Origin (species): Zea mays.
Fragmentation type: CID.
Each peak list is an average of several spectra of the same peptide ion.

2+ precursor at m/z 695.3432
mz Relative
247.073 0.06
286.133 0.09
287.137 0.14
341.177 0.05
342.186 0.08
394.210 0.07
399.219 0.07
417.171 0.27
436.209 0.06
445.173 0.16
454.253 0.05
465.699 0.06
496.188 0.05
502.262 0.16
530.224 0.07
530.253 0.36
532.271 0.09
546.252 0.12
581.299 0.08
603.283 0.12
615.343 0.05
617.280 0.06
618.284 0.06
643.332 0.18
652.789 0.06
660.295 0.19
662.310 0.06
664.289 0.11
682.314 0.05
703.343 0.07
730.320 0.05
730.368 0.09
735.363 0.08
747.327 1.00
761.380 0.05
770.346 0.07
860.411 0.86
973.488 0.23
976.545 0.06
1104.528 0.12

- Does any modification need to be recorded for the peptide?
  No reportable modification.

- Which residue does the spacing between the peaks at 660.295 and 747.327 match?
  It works out to 87.032, which fits serine (S) (residue mass 87.032).

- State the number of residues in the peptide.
  It has 13 residues.

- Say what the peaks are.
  {"y7+": 747.33, "y8+": 860.41, "b5+": 530.25, "b4+": 417.17, "y9+": 973.49, "y6+": 660.30, "b6+": 643.33, "a5+": 502.26, "y4+": 546.25, "y10+": 1104.53, "y5+": 603.28, "b3+": 286.13, "b7+": 730.37, "internal DM": 247.07, "a6+": 615.34}

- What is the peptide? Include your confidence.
  GLDMILSGGQQDR
Confidence: high
Not ruled out: none in contention